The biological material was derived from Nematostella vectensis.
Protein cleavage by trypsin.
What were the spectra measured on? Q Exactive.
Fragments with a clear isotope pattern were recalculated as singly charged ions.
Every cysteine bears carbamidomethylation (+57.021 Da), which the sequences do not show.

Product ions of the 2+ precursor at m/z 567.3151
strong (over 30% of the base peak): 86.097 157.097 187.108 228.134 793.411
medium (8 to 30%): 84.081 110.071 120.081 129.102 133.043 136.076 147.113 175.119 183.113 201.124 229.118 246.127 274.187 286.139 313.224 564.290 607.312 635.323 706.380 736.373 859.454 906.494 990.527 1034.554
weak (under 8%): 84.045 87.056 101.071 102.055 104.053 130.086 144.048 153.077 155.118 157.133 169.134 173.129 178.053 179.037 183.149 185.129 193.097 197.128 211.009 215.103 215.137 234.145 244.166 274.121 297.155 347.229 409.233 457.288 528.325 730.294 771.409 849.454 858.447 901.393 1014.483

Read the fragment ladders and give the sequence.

The precursor's neutral mass is 1132.616 Da, given m/z 567.3151 and charge 2+.

Series: y; read from: C-terminus; start: water plus a proton (19.018):
y1 147.113: +128.095 = K
y2 234.145: +87.032 = S
y3 347.229: +113.084 = L/I
y5 607.312: +260.083 = maybe E + M; order not shown
y6 706.380: +99.068 = V
y7 793.411: +87.031 = S
y8 906.494: +113.083 = L/I
y? 1034.554: +128.060 = maybe Q, or A + G; order not shown
Difference between MH+ and the last y ion: 99.07 = V

b fragments, read from the N-terminus, starting with one proton (1.007):
b? 157.097: +156.090 = maybe R, or G + V; order not shown
b? 228.134: +71.037 = A

b 157.097 plus y 1034.554 differs from the neutral mass plus two protons by 57.02 = G

That gives VGALSV[260.083 Da]LSK; these steps do not settle the rest. Leu and Ile weigh the same, so both are written L.

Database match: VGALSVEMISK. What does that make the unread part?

260.083 = EM (calculated 260.083)
Peptide mass: 1132.616 Da (calculated).

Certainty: firm
Annotated peaks: Imm-E-H2O = 84.045, Imm-K-NH3 = 84.081, Imm-L/I = 86.097, Imm-E = 102.055, Imm-M = 104.053, a2 = 129.102, y1-NH3 = 130.086, y1 = 147.113, b2 = 157.097, b3 = 228.134, y2 = 234.145, y3 = 347.229, y5 = 607.312, y6 = 706.380, y7 = 793.411, y8 = 906.494, y10 = 1034.554